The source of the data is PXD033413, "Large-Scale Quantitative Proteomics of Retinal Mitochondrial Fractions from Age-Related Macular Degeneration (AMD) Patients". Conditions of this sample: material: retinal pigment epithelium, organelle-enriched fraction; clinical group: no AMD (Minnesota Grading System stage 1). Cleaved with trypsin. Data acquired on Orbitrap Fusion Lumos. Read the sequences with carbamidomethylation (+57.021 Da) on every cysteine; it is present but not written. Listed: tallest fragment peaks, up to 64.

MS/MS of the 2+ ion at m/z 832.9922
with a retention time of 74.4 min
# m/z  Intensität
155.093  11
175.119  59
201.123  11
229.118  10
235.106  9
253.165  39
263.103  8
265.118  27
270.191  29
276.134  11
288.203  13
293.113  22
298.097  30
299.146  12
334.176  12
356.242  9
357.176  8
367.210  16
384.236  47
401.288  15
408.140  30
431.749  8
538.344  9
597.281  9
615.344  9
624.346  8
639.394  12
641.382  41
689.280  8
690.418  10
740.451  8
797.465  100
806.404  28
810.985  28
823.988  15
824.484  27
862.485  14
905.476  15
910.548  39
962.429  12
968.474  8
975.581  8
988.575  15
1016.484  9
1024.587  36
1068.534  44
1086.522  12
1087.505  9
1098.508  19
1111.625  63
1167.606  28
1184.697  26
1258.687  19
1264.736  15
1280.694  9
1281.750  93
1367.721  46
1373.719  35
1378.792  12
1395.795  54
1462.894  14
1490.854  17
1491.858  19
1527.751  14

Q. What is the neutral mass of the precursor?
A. Multiplying (m/z − 1.00728) by 2 gives a neutral mass of 1663.970 Da.

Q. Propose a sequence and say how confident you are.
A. LRNPPVNAISTTLLR
Assignment confidence: 99%

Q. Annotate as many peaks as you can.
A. y1 at 175.12, y2 at 288.20, y3 at 401.29, y6 at 690.42, y9 at 988.58, y11 at 1184.70, y12 at 1281.75, y12++ at 641.38, y13 at 1395.80, b2 at 270.19, b3 at 384.24, b8 at 862.49, b8++ at 431.75, b9 at 975.58, b14 at 1490.85, y12-NH3 at 1264.74, y13-NH3 at 1378.79, b2-NH3 at 253.17, b3-NH3 at 367.21, b12-NH3++ at 624.35, a3 at 356.24, parent-H2O++ at 823.99, parent-NH3++ at 824.48, internal-IS at 201.12, b14 M+1 at 1491.86
Likely also present: YEDFSNLGTTHLLR (2+), giving b2 at 293.11, b3 at 408.14, y4 at 538.34, y5 at 639.39, y7 at 797.47, y8 at 910.55, y9 at 1024.59, y10 at 1111.63, y11 at 1258.69, y12 at 1373.72